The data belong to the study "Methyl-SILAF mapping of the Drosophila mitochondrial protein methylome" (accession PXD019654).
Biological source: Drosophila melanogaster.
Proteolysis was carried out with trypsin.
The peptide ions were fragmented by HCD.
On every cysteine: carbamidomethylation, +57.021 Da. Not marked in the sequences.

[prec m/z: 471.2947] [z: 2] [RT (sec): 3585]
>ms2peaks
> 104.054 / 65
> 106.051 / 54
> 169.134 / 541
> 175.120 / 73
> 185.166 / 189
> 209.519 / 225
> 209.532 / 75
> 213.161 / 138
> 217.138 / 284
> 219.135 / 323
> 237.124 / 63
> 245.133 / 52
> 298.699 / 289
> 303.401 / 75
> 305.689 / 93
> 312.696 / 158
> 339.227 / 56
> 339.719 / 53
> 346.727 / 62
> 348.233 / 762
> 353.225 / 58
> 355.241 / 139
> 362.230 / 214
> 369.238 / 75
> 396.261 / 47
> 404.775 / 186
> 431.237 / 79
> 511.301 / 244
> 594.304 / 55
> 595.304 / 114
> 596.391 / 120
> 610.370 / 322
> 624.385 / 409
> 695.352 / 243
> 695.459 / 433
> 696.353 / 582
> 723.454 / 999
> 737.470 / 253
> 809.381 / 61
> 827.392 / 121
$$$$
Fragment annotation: 106.051 = y1 +S; 219.135 = y2 +I; 511.301 = b4; 624.385 = b5 +I; 312.696 = b5++; 723.454 = b6 +V; 362.230 = b6++; 353.225 = b6-H2O++; 596.391 = a5; 695.459 = a6
Interpretation: RKPEIVIS
How sure: 95%
Runners-up: none close
PTMs: none | Formula: C42H76N12O12 | Theoretical neutral mass: 940.5706 Da | Cleavages seen: 4 of 7 | Species: Drosophila melanogaster | Observed mass: 940.575 Da | Order not shown by the fragments: R1-E4